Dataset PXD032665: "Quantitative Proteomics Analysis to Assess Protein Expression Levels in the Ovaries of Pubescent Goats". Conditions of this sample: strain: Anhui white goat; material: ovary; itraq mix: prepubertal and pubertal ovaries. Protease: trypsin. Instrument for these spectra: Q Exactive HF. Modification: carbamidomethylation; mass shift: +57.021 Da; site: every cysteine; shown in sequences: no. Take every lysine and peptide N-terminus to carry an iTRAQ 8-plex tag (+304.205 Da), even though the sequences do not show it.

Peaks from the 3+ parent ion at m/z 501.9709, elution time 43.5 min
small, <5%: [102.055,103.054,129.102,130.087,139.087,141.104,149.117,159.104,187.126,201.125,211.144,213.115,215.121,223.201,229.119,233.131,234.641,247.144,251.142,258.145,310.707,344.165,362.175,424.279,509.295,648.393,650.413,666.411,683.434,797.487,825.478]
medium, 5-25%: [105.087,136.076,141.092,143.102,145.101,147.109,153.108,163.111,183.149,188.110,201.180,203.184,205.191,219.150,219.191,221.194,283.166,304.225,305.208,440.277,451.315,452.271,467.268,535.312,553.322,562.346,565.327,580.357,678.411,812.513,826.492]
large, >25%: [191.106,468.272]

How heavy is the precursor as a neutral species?
1502.891 Da, the result of (m/z minus 1.00728) times 3.

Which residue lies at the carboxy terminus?
K, that is, lysine.

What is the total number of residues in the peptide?
Residue count: 7.

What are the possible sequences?
YPIFVEK
Reliability: near certain, 99%

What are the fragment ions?
- 451.315: y1
- 580.357: y2
- 826.492: y4
- 468.272: b1
- 565.327: b2
- 678.411: b3
- 825.478: b4
- 562.346: y2-H2O
- 440.277: a1
- 650.413: a3
- 797.487: a4
- 102.055: imm E
- 136.076: imm Y
- 305.208: cleaved tag

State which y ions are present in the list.
y1, y2 and y4.

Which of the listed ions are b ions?
b1, b2, b3 and b4.

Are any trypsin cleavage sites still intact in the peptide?
No missed sites.